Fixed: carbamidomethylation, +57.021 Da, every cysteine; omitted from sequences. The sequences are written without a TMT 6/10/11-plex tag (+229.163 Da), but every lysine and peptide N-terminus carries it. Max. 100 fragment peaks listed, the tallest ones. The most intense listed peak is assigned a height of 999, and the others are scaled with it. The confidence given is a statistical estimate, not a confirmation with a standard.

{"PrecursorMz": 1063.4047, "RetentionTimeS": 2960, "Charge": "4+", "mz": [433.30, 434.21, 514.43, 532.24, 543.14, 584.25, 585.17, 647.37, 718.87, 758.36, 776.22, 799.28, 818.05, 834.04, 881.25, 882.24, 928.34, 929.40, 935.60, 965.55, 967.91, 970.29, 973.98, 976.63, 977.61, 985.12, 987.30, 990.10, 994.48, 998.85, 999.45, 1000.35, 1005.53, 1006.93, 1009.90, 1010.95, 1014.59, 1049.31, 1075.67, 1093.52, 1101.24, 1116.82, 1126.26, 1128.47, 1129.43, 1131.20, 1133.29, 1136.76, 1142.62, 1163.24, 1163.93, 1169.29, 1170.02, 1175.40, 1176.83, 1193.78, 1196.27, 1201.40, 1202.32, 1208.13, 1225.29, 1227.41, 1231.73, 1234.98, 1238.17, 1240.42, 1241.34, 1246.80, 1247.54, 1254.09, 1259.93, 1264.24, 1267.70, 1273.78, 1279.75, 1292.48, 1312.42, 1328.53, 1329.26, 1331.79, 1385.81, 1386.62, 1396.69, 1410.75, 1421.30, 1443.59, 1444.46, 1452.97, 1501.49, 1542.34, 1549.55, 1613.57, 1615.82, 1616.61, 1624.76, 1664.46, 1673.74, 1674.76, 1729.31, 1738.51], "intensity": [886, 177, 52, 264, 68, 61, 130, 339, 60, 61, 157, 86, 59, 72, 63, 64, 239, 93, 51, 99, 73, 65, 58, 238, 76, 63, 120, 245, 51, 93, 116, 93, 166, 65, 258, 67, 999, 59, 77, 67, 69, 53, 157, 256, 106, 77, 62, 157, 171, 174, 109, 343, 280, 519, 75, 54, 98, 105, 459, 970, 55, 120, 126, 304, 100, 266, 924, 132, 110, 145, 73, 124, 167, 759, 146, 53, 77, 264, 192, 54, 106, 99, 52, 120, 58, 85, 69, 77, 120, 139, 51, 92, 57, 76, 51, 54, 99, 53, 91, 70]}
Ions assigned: 433.30 = y2+, 532.24 = y3+, 647.37 = y4+, 776.22 = y5+, 1196.27 = y16++, 1254.09 = y17++, 543.14 = b3+, 799.28 = b5+, 928.34 = b6+, 999.45 = b7+, 1128.47 = b8+, 1385.81 = b18++, 1443.59 = b19++, 1501.49 = b20++, 1673.74 = b23++, 758.36 = y5-H2O+, 1312.42 = b10-H3PO4+, 1624.76 = b23-H3PO4++, 1279.75 = b17-H3PO4++ or y27+++, 1328.53 = b17++ or y18-H2O++, 434.21 = y2+ M+1, 929.40 = b6+ M+1, 1000.35 = b7+ M+1, 1129.43 = b8+ M+1
Assignment: ALEQQEAES(ph)DS(ph)S(ph)DT(ph)EEKDDDDDDEEDVGK
Confidence: high
Modified residues: phosphorylation on S9, phosphorylation on S11, phosphorylation on S12 and phosphorylation on T14 | Calculated mass: 4249.6043 Da | Precursor mass error: -3.4 ppm | Bonds covered: 15 of 28 | Neutral mass: 4249.590 Da | Residues the ladder does not order: A1-E3, S9-S12, T14-D18, G28-K29

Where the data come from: Species sampled: Homo sapiens. Conditions of this sample: strain: HEK293T; material: cells; extract: phosphopeptide enrichment (Fe-NTA); fraction: 2. The protease here was trypsin. Fragmentation was carried out by CID, with Orbitrap Fusion Lumos as the instrument. Fragment masses are of low resolution, good to about 0.5 m/z.